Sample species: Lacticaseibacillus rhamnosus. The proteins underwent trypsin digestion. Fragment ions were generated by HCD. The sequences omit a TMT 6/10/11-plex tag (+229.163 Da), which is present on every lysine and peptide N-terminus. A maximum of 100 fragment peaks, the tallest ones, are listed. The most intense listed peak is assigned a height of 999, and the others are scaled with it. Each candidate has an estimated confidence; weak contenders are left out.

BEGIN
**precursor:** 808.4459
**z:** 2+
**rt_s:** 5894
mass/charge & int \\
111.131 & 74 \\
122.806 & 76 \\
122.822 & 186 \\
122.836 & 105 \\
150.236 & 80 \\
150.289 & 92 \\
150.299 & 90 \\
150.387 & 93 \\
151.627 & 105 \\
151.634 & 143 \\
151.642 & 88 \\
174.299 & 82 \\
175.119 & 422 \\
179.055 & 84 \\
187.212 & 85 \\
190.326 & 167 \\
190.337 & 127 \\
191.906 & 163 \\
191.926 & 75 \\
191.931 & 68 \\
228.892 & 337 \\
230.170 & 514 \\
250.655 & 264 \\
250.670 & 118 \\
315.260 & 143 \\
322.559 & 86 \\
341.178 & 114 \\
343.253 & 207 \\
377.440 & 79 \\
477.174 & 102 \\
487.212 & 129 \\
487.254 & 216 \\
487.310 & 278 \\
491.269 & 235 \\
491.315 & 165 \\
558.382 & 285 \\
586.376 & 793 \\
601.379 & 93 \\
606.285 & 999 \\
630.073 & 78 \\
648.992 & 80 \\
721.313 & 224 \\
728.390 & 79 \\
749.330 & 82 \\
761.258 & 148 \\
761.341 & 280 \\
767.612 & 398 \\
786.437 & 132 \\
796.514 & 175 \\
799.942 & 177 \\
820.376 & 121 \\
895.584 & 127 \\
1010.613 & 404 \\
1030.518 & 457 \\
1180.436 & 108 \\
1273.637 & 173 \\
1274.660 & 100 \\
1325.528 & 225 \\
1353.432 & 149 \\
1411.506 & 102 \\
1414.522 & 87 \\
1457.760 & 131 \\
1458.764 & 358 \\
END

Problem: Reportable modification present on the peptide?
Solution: Yes, the peptide carries deamidation on N8.

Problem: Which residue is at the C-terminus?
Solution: Residue: arginine (R).

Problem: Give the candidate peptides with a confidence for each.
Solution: ISGVPIVN[+0.9840]NTTDR
How sure: 99%
Close rivals: none in contention

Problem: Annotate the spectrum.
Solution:
y5: 606.285
b4: 586.376
intact tag: 230.170
y9: 1030.518
y1: 175.119
b8: 1010.613
a4: 558.382
b3: 487.310
y6: 721.313
b1: 343.253
prec-17^2: 799.942
b6: 796.514
y12: 1273.637
a1: 315.260
b7: 895.584
y7: 820.376

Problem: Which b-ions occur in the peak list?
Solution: b1, b3, b4, b6, b7 and b8.

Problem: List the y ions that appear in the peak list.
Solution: y1, y5, y6, y7, y9 and y12.

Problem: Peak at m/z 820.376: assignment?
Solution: m/z 820.376 is y7: the last 7 residues (VNNTTDR), charge 1+.